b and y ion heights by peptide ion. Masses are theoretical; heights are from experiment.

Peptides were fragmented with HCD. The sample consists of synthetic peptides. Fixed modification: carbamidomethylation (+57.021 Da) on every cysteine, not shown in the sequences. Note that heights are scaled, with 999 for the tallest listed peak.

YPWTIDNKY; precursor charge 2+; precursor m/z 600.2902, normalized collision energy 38
1036.510|139[y8]  939.457|583[y7]  890.404|42[b7]  776.361|222[b6]  753.378|791[y6]
661.334|42[b5]  652.330|430[y5]  548.250|291[b4]  539.246|721[y4]  518.759|222[y8++]
509.753|166[b8++]  447.203|319[b3]  424.219|708[y3]  310.176|999[y2]  270.127|278[y4++]
261.123|874[b2]  182.081|500[y1]

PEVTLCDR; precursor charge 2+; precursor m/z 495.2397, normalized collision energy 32
892.419|589[y7]  763.377|999[y6]  664.308|679[y5]  563.261|190[y4]  450.177|130[y3]
427.219|30[b4]  326.171|130[b3]  290.146|30[y2]  227.103|729[b2]  175.119|160[y1]

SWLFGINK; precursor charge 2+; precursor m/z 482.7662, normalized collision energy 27
877.493|20[y7]  691.414|999[y6]  578.330|549[y5]  439.250|20[y7++]  431.261|220[y4]
387.203|110[b3]  374.240|30[y3]  346.211|10[y6++]  274.119|909[b2]  261.156|190[y2]
147.113|20[y1]

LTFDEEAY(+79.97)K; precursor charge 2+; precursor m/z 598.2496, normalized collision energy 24
1082.408|240[y8]  981.360|999[y7]  834.292|360[y6]  719.265|150[y5]  606.277|20[b5]
590.222|100[y4]  541.708|150[y8++]  491.184|370[y7++]  477.234|60[b4]  461.180|90[y3]
390.142|50[y2]  215.139|460[b2]  147.113|50[y1]

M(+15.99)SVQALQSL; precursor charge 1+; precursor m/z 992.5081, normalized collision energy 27
861.413|360[b8]  774.381|639[b7]  758.441|60[y7]  659.372|300[y6]  646.323|879[b6]
533.239|999[b5]  531.314|80[y5]  462.202|460[b4]  347.193|110[y3]  334.143|290[b3]
235.075|140[b2]

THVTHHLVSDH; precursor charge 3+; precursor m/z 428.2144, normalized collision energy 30
707.347|240[y6]  576.289|210[b5]  570.288|480[y5]  564.283|100[b10++]  522.765|539[y9++]
473.230|240[y8++]  457.204|539[y4]  422.707|260[y7++]  413.720|130[b7++]  358.136|400[y3]
357.178|250[b6++]  354.177|599[y6++]  338.182|250[b3]  271.104|160[y2]  239.114|999[b2]
156.077|869[y1]

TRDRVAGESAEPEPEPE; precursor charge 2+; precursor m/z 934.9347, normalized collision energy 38
1496.686|20[y14]  1398.661|30[b13]  1172.565|60[b11]  1043.523|30[b10]  885.454|20[b8]
861.408|10[b16++]  812.882|190[b15++]  748.847|30[y14++]  748.360|50[b14++]  699.834|260[b13++]
697.304|40[y6]  635.313|70[b12++]  586.786|240[b11++]  529.284|20[b4]  522.265|50[b10++]
486.746|30[b9++]  471.209|110[y4]  443.230|50[b8++]  374.156|10[y3]  373.183|120[b3]
258.156|40[b2]  245.113|999[y2]  148.060|60[y1]

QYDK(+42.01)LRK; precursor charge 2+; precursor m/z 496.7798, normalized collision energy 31
864.494|240[y6]  846.447|80[b6]  701.430|809[y5]  586.404|330[y4]  432.751|140[y6++]
423.727|999[b6++]  416.298|410[y3]  407.156|90[b3]  351.219|200[y5++]  303.214|240[y2]
293.705|380[y4++]  292.129|40[b2]  147.113|170[y1]

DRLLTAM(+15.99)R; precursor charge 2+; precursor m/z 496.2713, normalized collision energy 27
817.424|100[b7]  720.407|120[y6]  670.388|80[b6]  607.323|50[y5]  599.351|20[b5]
498.303|20[b4]  494.239|50[y4]  438.758|999[y7++]  385.219|10[b3]  272.135|60[b2]
175.119|110[y1]

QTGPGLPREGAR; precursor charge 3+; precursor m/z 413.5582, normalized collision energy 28
555.804|240[y11++]  505.281|999[y10++]  497.259|10[b10++]  476.770|420[y9++]  432.220|20[y4]
428.243|629[y8++]  399.733|110[y7++]  343.191|549[y6++]  303.178|30[y3]  230.114|30[b2]
175.119|30[y1]

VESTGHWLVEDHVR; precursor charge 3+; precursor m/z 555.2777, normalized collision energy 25
1053.548|40[y8]  910.442|40[b8]  867.468|50[y7]  782.879|320[y13++]  754.384|70[y6]
718.357|999[y12++]  674.841|60[y11++]  655.316|80[y5]  624.318|60[y10++]  611.278|10[b6]
595.807|30[y9++]  527.277|30[y8++]  526.273|40[y4]  455.725|20[b8++]  411.246|40[y3]
399.182|20[b7++]  377.696|20[y6++]  316.150|10[b3]  263.640|10[y4++]  229.118|280[b2]
175.119|20[y1]

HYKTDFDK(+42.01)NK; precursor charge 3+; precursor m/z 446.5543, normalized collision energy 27
1077.500|20[b8]  909.431|280[y7]  907.394|90[b7]  808.384|260[y6]  792.367|60[b6]
693.357|809[y5]  645.299|200[b5]  600.798|490[y9++]  596.275|180[b9++]  546.288|849[y4]
539.254|220[b8++]  519.267|180[y8++]  455.219|20[y7++]  454.201|400[b7++]  431.261|569[y3]
429.224|160[b3]  404.695|20[y6++]  396.687|180[b6++]  347.182|160[y5++]  323.153|999[b5++]
301.130|360[b2]  273.648|20[y4++]  265.640|120[b4++]  261.156|220[y2]  215.116|10[b3++]
147.113|210[y1]